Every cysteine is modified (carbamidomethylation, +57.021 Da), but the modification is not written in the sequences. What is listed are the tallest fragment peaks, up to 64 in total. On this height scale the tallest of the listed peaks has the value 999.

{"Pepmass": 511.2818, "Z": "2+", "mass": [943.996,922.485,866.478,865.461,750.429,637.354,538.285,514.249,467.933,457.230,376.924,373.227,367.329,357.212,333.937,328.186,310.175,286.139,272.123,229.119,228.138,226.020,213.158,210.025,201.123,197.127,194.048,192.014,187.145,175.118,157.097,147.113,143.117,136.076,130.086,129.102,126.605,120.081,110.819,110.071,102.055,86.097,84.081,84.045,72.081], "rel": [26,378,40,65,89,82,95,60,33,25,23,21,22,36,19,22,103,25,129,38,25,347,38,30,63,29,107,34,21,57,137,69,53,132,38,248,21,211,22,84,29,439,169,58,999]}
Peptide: VGDLVEVYK, very strong
PTMs: none; Formula: C47H76N10O15; Mass error: -0.1 ppm; Share of listed intensity explained: 72%; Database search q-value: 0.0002; Protein's organism: Flavobacterium johnsoniae; Precursor neutral mass: 1020.549 Da; Order taken from the database: E6-V7
Fragment ions: y1 +K = 147.11, y2 +Y = 310.18, y4 +EV = 538.29, y5 +V = 637.35, y6 +L = 750.43, y7 +D = 865.46, y8 +G = 922.49, b2 +VG = 157.10, b3 +D = 272.12, y1-NH3 = 130.09, a2 = 129.10, int(DL-CO) = 201.12, int(LV) = 213.16, int(DL) = 229.12, int(GDL) = 286.14, int(DLV) = 328.19, int(DLVE) = 457.23, imm(V) = 72.08, imm(E-H2O) = 84.05, imm(K-NH3) = 84.08, imm(L/I) = 86.10, imm(E) = 102.06, imm(Y) = 136.08

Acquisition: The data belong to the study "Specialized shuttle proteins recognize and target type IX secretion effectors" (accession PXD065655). The origin of the sample is Flavobacterium johnsoniae. Protease for the digest: trypsin. Measured on Q Exactive Plus. The software merged each recognised isotope cluster into one peak at charge 1.